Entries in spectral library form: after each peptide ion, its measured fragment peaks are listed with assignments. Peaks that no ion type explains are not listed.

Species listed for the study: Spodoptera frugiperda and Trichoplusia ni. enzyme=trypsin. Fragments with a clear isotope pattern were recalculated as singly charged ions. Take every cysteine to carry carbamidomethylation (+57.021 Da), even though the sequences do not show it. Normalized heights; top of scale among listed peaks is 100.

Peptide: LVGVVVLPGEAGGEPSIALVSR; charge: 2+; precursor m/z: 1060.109
175.119=7 y1,
185.165=5 a2,
199.144=3 internal VV,
211.144=3 internal LP,
213.160=10 b2,
256.166=14 internal VGV,
270.181=8 b3,
312.228=4 internal VVL,
341.255=9 a4,
355.234=13 internal VGVV,
369.249=18 b4,
440.323=7 a5,
468.318=24 b5,
567.387=7 b6,
842.509=14 y8,
1085.594=6 y11,
1156.632=8 y12,
1342.696=6 y14,
1421.734=3 y15-H2O,
1439.748=100 y15,
1552.832=14 y16,
1651.898=7 y17
Confidence: 99%

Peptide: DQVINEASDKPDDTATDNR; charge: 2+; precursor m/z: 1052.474
175.119=9 y1,
226.083=6 b2-H2O,
227.066=8 b2-NH3,
228.134=6 internal QV,
244.093=100 b2,
272.135=6 y2-NH3,
289.162=61 y2,
315.130=7 internal NEA,
325.151=4 b3-H2O,
343.161=67 b3,
357.178=4 internal INE,
505.236=4 y4,
576.275=4 y5,
677.321=35 y6,
699.331=9 b6,
792.349=19 y7,
907.374=4 y8,
986.418=6 y9-H2O,
1004.427=61 y9,
1132.522=33 y10,
1247.544=10 y11,
1334.577=21 y12,
1405.621=20 y13,
1534.661=9 y14,
1648.704=30 y15,
1743.770=4 y16-H2O,
1761.788=19 y16,
1860.861=5 y17,
2103.943=44 p
Confidence: 99%

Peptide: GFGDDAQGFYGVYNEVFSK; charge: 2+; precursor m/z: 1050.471
120.081=100 imm. F,
129.102=45 y1-H2O,
130.086=20 y1-NH3,
136.076=44 imm. Y,
147.113=50 y1,
177.102=75 a2,
205.097=45 b2,
234.145=88 y2,
244.093=38 internal NE,
278.114=31 internal YN,
288.083=32 internal GDD,
320.124=22 internal FGD,
343.162=28 internal NEV,
349.151=31 a4,
377.146=21 b4,
381.213=95 y3,
407.155=31 internal YNE,
435.151=20 internal FGDD,
474.159=32 b5-H2O,
480.282=43 y4,
506.226=23 internal VYNE,
545.198=20 b6-H2O,
609.325=22 y5,
723.371=39 y6,
886.429=66 y7,
1042.522=73 y9,
1205.583=57 y10,
1409.672=58 y12
Confidence: 99%

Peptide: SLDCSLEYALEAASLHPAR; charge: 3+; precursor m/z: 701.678
110.072=3 imm. H,
133.043=5 imm. C(cam),
136.076=8 imm. Y,
157.134=3 internal AL-CO,
173.129=100 a2,
175.119=8 y1,
185.129=3 internal AL,
201.123=30 b2,
215.139=4 internal LE-CO,
235.107=5 internal YA,
243.134=8 internal LE,
248.070=6 internal CS,
265.118=3 internal EY-CO,
276.065=8 internal DC,
293.114=3 internal EY,
314.171=4 internal ALE,
316.150=11 b3,
330.166=5 internal SLE,
343.146=4 internal CSL-H2O,
343.209=34 y3,
345.086=8 internal DCS-H2O,
361.153=3 internal CSL,
363.097=6 internal DCS,
364.149=4 internal EYA,
458.170=4 b4-H2O,
477.237=3 internal LEYA,
480.268=17 y4,
593.351=6 y5,
680.383=18 y6,
751.421=19 y7,
822.458=29 y8,
933.492=4 y9-H2O,
951.502=27 y9,
1064.585=20 y10,
1135.622=19 y11,
1298.687=15 y12,
1427.727=8 y13
Confidence: 99%

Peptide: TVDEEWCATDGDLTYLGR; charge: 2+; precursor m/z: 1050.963
136.076=7 imm. Y,
158.093=6 y1-NH3,
159.092=28 imm. W,
173.129=71 a2,
175.119=24 y1,
201.124=34 b2,
217.082=14 internal TD,
232.141=48 y2,
245.077=52 internal DE,
259.092=12 internal EE,
316.152=31 b3,
345.225=31 y3,
347.119=8 internal WC,
356.109=12 internal DEE-H2O,
374.120=54 internal DEE,
427.179=8 b4-H2O,
445.195=14 b4,
508.288=34 y4,
556.225=17 b5-H2O,
560.196=7 internal DEEW,
574.236=11 b5,
609.335=24 y5,
722.420=76 y6,
760.318=8 b6,
894.469=100 y8,
1009.496=40 y9,
1110.544=71 y10,
1163.565=9 y11-H2O,
1181.581=90 y11,
1324.593=14 y12-NH3,
1341.612=98 y12,
1527.690=63 y13,
1656.736=14 y14
Confidence: 99%